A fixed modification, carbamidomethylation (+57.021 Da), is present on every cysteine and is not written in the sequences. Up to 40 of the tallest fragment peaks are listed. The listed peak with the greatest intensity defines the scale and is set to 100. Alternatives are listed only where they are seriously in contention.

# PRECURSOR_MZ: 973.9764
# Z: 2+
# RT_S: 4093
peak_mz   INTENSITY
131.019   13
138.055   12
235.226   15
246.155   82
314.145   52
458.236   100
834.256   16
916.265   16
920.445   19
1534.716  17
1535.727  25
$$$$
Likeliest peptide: ANQVTGDDILFLSDPDAR
Probability: 90%
PTMs: none; Precursor mass error: +0.1 ppm; Bonds covered: 4 of 17; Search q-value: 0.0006; Source protein: Peroxiredoxin Asp f3 (aspf3, O43099); Taxon: Aspergillus fumigatus; Order taken from the database: A1-Q3, V4-L10, F11-D14, P15-D16, A17-R18
Marked peaks:
246.155  y2+
458.236  y4+
920.445  y8+
314.145  b3+

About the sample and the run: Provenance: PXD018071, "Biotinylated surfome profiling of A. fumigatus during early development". Source species: Aspergillus fumigatus CEA10. Recorded for this sample: strain: CEA10; extract: SDS buffer extract. Proteins were digested with trypsin. MS instrument: Q Exactive HF.